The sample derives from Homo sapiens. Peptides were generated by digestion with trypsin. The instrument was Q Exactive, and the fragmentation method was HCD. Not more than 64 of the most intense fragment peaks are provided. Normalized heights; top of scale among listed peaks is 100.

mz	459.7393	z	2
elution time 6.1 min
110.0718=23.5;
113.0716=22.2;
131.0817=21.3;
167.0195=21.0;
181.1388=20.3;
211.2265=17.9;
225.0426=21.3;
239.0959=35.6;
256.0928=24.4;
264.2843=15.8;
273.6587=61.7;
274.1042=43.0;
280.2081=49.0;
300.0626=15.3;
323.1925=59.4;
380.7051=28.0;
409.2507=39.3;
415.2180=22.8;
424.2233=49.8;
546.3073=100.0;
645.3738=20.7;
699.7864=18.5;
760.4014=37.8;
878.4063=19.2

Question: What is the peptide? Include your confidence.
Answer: ASDVHEVR(+6.02), near certain

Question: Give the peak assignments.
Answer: 181.1388 = y1 +R(+6.02), 280.2081 = y2 +V, 409.2507 = y3 +E, 546.3073 = y4 +H, 273.6587 = y4 2+, 645.3738 = y5 +V, 323.1925 = y5 2+, 760.4014 = y6 +D, 380.7051 = y6 2+, 424.2233 = y7 2+ +S, 274.1042 = b3 +ASD, 415.2180 = y7-H2O 2+, 256.0928 = b3-H2O, 131.0817 = a2, 110.0718 = imm H

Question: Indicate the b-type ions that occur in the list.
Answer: b3.

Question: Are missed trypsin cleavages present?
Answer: No site was missed.

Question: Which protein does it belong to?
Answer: Pyruvate kinase PKM (PKM, P14618), residues 248 to 255.